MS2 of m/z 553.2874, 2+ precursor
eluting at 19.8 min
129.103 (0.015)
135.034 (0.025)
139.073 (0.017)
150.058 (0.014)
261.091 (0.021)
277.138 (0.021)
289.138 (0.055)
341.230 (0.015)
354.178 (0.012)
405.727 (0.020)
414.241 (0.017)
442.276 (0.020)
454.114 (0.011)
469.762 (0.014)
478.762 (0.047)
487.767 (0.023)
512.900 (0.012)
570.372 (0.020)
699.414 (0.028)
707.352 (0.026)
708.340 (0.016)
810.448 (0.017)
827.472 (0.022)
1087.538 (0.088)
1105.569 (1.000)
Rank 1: RLATKEQEM, 99%
Precursor mass error: +0.5 ppm; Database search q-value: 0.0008; Protein match: Pre-mRNA-splicing regulator WTAP (WTAP, Q15007); Residues: 79-87
Interpreted peaks:
| m/z | ion |
|---|---|
| 150.058 | y1 |
| 261.091 | y2-H2O |
| 341.230 | b3 |
| 405.727 | b7-NH3^2 |
| 414.241 | b7^2 |
| 442.276 | b4 |
| 478.762 | b8^2 |
| 570.372 | b5 |
| 699.414 | b6 |
| 810.448 | b7-NH3 |
| 827.472 | b7 |
| 1105.569 | prec |

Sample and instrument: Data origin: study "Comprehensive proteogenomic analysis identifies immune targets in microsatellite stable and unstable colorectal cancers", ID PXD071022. Sample source (organism): Homo sapiens. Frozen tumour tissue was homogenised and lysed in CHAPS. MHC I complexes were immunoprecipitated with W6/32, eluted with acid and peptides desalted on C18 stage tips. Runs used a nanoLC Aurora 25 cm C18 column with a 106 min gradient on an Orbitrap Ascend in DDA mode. The samples were not digested with a protease. The mass spectrometer was Orbitrap Ascend.